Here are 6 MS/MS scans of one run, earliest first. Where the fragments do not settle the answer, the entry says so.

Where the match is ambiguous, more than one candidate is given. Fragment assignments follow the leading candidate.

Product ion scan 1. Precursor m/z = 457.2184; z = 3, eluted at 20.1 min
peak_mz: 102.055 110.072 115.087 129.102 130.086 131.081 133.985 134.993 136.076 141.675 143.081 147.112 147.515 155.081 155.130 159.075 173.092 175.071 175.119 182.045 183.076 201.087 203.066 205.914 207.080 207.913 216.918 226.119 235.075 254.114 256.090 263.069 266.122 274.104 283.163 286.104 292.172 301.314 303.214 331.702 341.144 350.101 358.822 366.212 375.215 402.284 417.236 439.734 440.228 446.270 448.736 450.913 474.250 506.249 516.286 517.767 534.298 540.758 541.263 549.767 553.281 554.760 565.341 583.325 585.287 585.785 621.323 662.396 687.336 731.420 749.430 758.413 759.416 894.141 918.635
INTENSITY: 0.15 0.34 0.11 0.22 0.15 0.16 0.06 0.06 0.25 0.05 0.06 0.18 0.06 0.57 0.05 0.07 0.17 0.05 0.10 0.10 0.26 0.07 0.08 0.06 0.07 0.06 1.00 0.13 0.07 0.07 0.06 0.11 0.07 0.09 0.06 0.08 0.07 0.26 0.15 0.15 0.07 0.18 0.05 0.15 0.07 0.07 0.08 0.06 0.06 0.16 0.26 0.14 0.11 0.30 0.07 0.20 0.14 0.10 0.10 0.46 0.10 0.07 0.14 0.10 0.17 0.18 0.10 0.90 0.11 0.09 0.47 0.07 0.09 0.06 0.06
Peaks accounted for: 147.112 = y(1), 303.214 = y(2), 402.284 = y(3), 565.341 = y(4), 662.396 = y(5), 331.702 = y(5)++, 749.430 = y(6), 375.215 = y(6)++, 448.736 = y(7)++, 506.249 = y(8)++, 549.767 = y(9)++, 585.287 = y(10)++, 201.087 = b(2), 129.102 = y(1)-H2O, 130.086 = y(1)-NH3, 731.420 = y(6)-H2O, 366.212 = y(6)-H2O++, 439.734 = y(7)-H2O++, 440.228 = y(7)-NH3++, 474.250 = y(8)-CH4SO++, 517.767 = y(9)-CH4SO++, 540.758 = y(9)-H2O++, 553.281 = y(10)-CH4SO++, 183.076 = b(2)-H2O, 254.114 = b(3)-H2O, 341.144 = b(4)-H2O, 102.055 = a(1), 173.092 = a(2), 115.087 = int. AA-CO, 131.081 = int. AS-CO, 143.081 = int. AA, 159.075 = int. AS, 175.071 = int. SD-CO, 203.066 = int. SD, 207.080 = int. M(ox)S-CO, 235.075 = int. M(ox)S, 256.090 = int. ASD-H2O, 263.069 = int. DM(ox), 274.104 = int. ASD, 350.101 = int. SDM(ox), 136.076 = imm. Y, 541.263 = y(9)-H2O++ 13C, 585.785 = y(10)++ 13C
Best hit: EAASDM(ox)SPYVRK, near certain, 99%
Formula: C57H92N16O21S

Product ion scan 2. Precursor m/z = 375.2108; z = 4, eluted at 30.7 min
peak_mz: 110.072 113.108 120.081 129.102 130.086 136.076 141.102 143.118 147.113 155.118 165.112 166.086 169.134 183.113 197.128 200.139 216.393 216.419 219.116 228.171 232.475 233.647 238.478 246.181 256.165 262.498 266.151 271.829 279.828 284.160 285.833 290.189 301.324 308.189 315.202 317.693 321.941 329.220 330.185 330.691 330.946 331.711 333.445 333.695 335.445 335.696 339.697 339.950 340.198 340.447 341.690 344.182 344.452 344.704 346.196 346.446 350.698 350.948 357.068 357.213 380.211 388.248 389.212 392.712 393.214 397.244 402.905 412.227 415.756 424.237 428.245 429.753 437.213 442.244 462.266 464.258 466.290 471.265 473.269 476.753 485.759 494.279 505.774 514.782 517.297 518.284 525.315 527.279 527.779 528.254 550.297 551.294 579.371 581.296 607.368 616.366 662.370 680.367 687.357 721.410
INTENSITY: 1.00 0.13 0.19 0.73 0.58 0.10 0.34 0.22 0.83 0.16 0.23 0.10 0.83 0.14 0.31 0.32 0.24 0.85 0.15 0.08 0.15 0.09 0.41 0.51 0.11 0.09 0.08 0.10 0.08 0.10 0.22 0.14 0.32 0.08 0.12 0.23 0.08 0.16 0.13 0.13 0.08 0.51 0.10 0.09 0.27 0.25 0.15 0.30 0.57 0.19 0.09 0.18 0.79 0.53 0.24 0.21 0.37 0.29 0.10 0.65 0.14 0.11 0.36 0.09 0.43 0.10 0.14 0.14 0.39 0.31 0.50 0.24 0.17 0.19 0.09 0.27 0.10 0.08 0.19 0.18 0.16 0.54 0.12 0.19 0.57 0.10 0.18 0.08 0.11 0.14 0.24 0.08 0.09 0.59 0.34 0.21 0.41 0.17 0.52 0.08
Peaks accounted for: 147.113 = y(1), 246.181 = y(2), 393.214 = y(3), 581.296 = y(5), 680.367 = y(6), 389.212 = y(7)++, 424.237 = y(11)+++, 471.265 = b(4), 721.410 = b(6), 129.102 = y(1)-H2O, 130.086 = y(1)-NH3, 228.171 = y(2)-H2O, 329.220 = y(3)-CH4SO, 517.297 = y(5)-CH4SO, 616.366 = y(6)-CH4SO, 357.213 = y(7)-CH4SO++, 380.211 = y(7)-H2O++, 505.774 = y(9)-NH3++, 200.139 = a(2), 266.151 = int. PVS-H2O, 284.160 = int. PVS, 494.279 = int. SRIH, 110.072 = imm. H
Best hit: NLSRIHPVSTM(ox)VK, near certain, 99%
Formula: C64H112N20O19S

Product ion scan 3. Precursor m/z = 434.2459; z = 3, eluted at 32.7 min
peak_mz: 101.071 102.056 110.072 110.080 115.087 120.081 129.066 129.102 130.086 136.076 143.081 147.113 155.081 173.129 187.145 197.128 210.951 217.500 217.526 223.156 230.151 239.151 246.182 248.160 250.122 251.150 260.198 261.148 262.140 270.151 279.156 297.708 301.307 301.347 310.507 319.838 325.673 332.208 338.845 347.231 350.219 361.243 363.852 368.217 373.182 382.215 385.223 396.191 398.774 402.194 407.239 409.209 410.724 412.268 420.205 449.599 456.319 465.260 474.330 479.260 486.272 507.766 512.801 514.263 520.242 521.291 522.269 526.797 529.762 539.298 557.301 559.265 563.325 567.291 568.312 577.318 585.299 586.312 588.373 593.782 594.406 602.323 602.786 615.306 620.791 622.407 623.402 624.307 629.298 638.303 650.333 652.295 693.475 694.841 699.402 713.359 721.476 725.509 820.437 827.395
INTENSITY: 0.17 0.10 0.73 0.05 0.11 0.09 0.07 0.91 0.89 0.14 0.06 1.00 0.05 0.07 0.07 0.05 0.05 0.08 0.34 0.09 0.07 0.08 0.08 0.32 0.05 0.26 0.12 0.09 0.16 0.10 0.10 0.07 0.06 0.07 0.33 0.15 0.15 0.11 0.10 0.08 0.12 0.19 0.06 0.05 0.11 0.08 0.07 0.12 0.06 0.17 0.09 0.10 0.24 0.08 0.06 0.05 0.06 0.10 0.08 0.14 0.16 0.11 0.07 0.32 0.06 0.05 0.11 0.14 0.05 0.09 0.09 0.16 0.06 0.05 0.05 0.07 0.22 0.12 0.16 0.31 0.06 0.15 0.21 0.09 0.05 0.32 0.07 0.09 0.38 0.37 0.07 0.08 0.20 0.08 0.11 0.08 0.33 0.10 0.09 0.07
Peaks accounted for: 147.113 = y(1), 260.198 = y(2), 361.243 = y(3), 474.330 = y(4), 588.373 = y(5), 385.223 = b(3), 514.263 = b(4), 585.299 = b(5), 713.359 = b(6), 827.395 = b(7), 129.102 = y(1)-H2O, 130.086 = y(1)-NH3, 456.319 = y(4)-H2O, 699.402 = y(6)-NH3, 239.151 = b(2)-NH3, 120.081 = b(2)-NH3++, 567.291 = b(5)-H2O, 486.272 = a(4), 101.071 = imm. Q, 102.056 = imm. E
Best hit: VREEAQNLTLK, near certain, 99%
Formula: C55H97N17O19

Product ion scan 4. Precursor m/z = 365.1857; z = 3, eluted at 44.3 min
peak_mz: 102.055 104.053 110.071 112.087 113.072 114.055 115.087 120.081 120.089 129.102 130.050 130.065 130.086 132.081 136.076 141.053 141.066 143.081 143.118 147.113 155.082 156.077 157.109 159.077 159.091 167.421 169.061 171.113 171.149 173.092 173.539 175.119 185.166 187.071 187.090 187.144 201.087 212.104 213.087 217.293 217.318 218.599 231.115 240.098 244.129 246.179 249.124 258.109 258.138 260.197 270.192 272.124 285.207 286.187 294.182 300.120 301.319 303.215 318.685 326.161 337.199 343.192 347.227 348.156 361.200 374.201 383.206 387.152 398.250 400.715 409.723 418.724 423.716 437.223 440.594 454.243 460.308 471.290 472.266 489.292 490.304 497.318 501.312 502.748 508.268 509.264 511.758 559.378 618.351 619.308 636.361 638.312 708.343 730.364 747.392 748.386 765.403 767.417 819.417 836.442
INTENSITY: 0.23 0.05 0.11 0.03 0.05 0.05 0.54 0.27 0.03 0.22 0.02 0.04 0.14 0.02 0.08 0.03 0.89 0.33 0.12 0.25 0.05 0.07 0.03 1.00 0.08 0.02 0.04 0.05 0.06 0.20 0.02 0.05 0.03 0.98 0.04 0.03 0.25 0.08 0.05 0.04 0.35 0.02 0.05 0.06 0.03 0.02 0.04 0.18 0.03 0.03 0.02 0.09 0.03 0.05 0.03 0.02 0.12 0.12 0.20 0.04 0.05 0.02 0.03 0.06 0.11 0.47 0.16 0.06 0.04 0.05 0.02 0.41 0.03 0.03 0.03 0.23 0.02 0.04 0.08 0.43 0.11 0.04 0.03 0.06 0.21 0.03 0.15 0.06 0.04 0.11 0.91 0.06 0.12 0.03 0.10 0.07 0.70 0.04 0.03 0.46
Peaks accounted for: 147.113 = y(1), 303.215 = y(2), 489.292 = y(3), 636.361 = y(4), 318.685 = y(4)++, 765.403 = y(5), 383.206 = y(5)++, 836.442 = y(6), 418.724 = y(6)++, 454.243 = y(7)++, 511.758 = y(8)++, 187.071 = b(2), 258.109 = b(3), 129.102 = y(1)-H2O, 130.086 = y(1)-NH3, 286.187 = y(2)-NH3, 472.266 = y(3)-NH3, 618.351 = y(4)-H2O, 747.392 = y(5)-H2O, 748.386 = y(5)-NH3, 374.201 = y(5)-H2O++, 819.417 = y(6)-NH3, 409.723 = y(6)-H2O++, 502.748 = y(8)-H2O++, 169.061 = b(2)-H2O, 240.098 = b(3)-H2O, 159.077 = a(2), 115.087 = int. AA-CO, 143.081 = int. AA, 173.092 = int. AE-CO, 201.087 = int. AE, 272.124 = int. AAE, 348.156 = int. AEF, 387.152 = int. DAAE, 102.055 = imm. E, 112.087 = imm. R-NH3, 120.081 = imm. F, 159.091 = imm. W
Best hit: ADAAEFWRK, near certain, 99%
Formula: C50H72N14O14

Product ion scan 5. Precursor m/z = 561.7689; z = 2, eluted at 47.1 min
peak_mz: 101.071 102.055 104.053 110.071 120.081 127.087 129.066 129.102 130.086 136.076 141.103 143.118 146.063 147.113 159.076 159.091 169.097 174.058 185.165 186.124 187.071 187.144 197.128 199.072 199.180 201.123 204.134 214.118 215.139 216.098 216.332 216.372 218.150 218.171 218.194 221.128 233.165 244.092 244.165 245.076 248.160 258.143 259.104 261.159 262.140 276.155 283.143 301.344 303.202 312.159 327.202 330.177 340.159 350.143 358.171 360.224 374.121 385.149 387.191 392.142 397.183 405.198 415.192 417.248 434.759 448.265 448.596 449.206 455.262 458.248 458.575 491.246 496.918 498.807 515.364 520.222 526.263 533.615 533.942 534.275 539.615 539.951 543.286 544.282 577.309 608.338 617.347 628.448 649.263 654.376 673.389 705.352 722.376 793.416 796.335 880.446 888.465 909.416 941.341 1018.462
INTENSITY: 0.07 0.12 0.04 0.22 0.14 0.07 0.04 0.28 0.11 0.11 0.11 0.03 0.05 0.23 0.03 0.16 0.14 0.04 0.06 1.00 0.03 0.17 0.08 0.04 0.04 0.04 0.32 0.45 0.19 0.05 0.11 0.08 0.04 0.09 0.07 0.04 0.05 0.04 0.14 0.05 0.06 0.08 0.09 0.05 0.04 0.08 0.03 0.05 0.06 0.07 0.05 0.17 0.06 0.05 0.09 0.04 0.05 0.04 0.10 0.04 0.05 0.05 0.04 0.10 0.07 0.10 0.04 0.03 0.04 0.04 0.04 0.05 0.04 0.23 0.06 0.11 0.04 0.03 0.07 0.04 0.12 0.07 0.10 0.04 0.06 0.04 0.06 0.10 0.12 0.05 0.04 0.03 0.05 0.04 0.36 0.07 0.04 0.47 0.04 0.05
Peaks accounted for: 147.113 = y(1), 276.155 = y(2), 405.198 = y(3), 520.222 = y(4), 649.263 = y(5), 796.335 = y(6), 909.416 = y(7), 214.118 = b(2), 327.202 = b(3), 129.102 = y(1)-H2O, 130.086 = y(1)-NH3, 258.143 = y(2)-H2O, 387.191 = y(3)-H2O, 186.124 = a(2), 374.121 = int. EDE, 392.142 = int. FED, 102.055 = imm. E, 120.081 = imm. F
Best hit: NVIFEDEEK, near certain, 99%
Formula: C49H75N11O19

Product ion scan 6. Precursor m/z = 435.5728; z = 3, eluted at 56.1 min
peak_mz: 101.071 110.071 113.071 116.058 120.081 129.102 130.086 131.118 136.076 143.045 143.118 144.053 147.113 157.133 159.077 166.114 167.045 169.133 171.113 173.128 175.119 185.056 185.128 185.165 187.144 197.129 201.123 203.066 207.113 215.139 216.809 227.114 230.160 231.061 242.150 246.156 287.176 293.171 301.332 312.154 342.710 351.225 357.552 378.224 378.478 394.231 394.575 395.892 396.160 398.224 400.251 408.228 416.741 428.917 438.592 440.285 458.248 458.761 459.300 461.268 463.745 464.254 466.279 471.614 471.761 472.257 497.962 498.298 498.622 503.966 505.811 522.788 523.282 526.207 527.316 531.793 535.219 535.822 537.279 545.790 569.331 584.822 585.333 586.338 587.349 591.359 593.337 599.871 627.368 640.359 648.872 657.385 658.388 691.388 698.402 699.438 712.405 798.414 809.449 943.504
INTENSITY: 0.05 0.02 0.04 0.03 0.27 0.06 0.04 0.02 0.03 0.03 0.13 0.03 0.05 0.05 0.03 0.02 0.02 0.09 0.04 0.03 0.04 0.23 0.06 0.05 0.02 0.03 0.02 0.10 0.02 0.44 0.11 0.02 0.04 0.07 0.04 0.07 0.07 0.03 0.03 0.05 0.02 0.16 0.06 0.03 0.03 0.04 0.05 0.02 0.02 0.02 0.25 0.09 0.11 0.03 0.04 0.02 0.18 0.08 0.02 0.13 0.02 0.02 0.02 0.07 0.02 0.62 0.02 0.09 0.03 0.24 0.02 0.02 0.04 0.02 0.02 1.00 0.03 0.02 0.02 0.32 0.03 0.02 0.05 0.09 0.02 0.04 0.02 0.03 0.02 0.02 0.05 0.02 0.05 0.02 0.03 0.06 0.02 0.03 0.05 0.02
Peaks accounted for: 147.113 = y(1), 531.793 = y(9)++, 408.228 = b(7)++, 943.504 = b(8), 472.257 = b(8)++, 522.788 = b(9)++, 129.102 = y(1)-H2O, 130.086 = y(1)-NH3, 585.333 = y(5)-H2O, 293.171 = y(5)-H2O++, 523.282 = y(9)-NH3++, 798.414 = b(7)-NH3, 463.745 = b(8)-NH3++, 215.139 = a(2), 101.071 = imm. Q
Best hit: LEAMTRIQTNK, toss-up, 50%

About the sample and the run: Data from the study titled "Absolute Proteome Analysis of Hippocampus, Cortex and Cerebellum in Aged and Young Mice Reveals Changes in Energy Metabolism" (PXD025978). The sample was sourced from Mus musculus. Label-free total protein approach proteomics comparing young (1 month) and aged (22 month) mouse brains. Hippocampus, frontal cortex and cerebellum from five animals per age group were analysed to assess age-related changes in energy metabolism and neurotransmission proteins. Experimental condition: strain: C57BL/10J; extract: SDS lysate, MED FASP LysC and trypsin digest. The digestion used trypsin. Precursors were fragmented using HCD; instrument: Q Exactive HF.